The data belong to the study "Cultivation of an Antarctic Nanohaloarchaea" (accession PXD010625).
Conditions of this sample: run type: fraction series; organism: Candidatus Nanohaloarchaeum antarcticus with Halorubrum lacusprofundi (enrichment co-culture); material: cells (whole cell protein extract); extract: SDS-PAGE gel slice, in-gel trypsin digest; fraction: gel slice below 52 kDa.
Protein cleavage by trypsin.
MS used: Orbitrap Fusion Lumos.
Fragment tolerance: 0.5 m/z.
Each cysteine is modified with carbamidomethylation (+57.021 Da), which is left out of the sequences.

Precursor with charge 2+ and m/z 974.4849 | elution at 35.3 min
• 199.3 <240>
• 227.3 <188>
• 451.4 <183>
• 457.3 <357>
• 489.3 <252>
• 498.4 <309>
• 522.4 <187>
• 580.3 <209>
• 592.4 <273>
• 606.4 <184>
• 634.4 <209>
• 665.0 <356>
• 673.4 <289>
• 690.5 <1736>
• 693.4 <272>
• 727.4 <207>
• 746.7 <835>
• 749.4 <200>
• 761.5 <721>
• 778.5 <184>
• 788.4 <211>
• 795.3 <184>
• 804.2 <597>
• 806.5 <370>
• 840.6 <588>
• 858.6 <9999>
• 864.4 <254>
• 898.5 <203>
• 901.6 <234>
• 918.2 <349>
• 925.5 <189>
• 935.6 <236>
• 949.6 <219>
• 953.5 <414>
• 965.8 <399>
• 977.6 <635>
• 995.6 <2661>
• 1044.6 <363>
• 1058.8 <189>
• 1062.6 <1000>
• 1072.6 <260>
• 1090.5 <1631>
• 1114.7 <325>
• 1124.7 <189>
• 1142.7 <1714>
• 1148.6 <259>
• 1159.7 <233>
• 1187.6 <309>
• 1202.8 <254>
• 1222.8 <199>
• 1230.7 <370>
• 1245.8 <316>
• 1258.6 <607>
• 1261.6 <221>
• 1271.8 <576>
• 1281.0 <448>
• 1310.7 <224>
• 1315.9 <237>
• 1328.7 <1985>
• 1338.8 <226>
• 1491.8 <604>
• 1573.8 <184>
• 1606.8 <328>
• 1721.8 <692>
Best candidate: LLDDYGEFHPAPAFLSR
Chance of being right: 0.99
Formula: C91H130N22O26
Share of listed intensity explained: 83%
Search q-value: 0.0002
Measured neutral mass: 1946.955 Da
Labelled peaks: a2 at 199.3, b2 at 227.3, b4 at 457.3, y9-H2O++ at 489.3, y9++ at 498.4, y4 at 522.4, a5 at 592.4, y12++ at 665.0, y6-NH3 at 673.4, y6 at 690.5, y13++ at 746.7, y7 at 761.5, a7 at 778.5, b7-H2O at 788.4, b7 at 806.5, y8-H2O at 840.6, y8 at 858.6, y16++ at 918.2, b8-H2O at 935.6, b8 at 953.5, p-H2O++ at 965.8, y9-H2O at 977.6, y9 at 995.6, a9 at 1062.6, b9-H2O at 1072.6, b9 at 1090.5, y10-H2O at 1124.7, y10 at 1142.7, b10 at 1187.6, a11 at 1230.7, b11 at 1258.6, y11 at 1271.8, y12-H2O at 1310.7, y12 at 1328.7, y13 at 1491.8, b14 at 1573.8, y14 at 1606.8, y15 at 1721.8